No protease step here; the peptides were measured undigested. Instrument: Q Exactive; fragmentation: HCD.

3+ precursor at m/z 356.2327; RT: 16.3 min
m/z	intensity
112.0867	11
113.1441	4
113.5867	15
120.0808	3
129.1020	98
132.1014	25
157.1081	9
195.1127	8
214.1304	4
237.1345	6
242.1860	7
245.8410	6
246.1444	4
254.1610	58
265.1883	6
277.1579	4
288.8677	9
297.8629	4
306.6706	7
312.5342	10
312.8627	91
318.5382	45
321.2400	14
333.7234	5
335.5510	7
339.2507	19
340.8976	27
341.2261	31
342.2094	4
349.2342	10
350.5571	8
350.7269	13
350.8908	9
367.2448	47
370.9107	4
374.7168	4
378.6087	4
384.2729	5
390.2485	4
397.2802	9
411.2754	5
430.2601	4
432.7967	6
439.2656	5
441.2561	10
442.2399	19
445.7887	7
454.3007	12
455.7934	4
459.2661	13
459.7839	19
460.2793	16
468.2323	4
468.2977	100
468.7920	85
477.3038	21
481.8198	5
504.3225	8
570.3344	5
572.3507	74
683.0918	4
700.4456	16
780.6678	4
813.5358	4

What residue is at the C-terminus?
L/I, leucine or isoleucine.

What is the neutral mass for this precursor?
1065.676 Da, which is the difference m/z − 1.00728 multiplied by 3.

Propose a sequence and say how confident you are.
RPLKGRINL
Reliability: 99%

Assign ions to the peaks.
112.0867 is Imm-R-NH3 | 132.1014 is y1 | 237.1345 is b2-NH3 | 246.1444 is y2 | 254.1610 is b2 | 339.2507 is a3 | 342.2094 is y6-NH3^2 | 349.2342 is b3-H2O | 350.5571 is prec-NH3^3 | 350.7269 is y6^2 | 350.8908 is prec-NH3^3 iso1 | 367.2448 is b3 | 411.2754 is b7^2 | 441.2561 is internal-GRIN | 455.7934 is y8^2 | 459.7839 is b8-NH3^2 | 468.2977 is b8^2 | 572.3507 is y5 | 700.4456 is y6 | 813.5358 is y7

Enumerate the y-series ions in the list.
y1, y2, y5, y6, y7 and y8.

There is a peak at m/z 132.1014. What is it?
It is y1 at m/z 132.1014: the last residue (L), charge 1+.

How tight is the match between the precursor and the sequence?
With a calculated m/z of 356.2330, the error comes to -0.8 ppm.